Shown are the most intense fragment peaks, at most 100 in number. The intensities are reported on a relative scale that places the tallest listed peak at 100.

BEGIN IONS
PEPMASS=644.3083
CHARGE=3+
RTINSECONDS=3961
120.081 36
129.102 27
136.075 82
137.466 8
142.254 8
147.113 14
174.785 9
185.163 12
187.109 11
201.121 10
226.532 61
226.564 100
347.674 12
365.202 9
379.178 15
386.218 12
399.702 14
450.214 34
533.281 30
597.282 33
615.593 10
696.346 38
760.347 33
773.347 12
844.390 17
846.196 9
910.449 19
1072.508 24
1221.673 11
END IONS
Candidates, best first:
- YTGHNLSALDVYFAM[Oxidation]GR (0.90)
Mods: oxidation on M15; Theoretical neutral mass: 1929.9043 Da; Precursor mass error: -0.7 ppm; Share of listed intensity explained: 53%; Cleavages seen: 6 of 16; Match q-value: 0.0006; Precursor neutral mass: 1929.903 Da; Residues the ladder does not order: Y1-A8, L9-D10, M15-R17
Assignments:
379.178 y3 +M[Oxidation]GR
450.214 y4 +A
597.282 y5 +F
760.347 y6 +Y
844.390 b8
1072.508 b10 +LD
386.218 y4-CH4SO
533.281 y5-CH4SO
696.346 y6-CH4SO
910.449 y8-CH4SO
120.081 imm. F
136.075 imm. Y

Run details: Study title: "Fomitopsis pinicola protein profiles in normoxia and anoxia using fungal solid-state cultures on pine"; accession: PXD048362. The biological material was derived from Fomitopsis pinicola. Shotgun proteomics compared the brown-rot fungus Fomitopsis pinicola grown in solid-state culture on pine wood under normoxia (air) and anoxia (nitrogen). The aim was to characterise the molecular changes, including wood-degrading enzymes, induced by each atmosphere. The proteins underwent trypsin digestion. What were the spectra measured on? Orbitrap Exploris 480.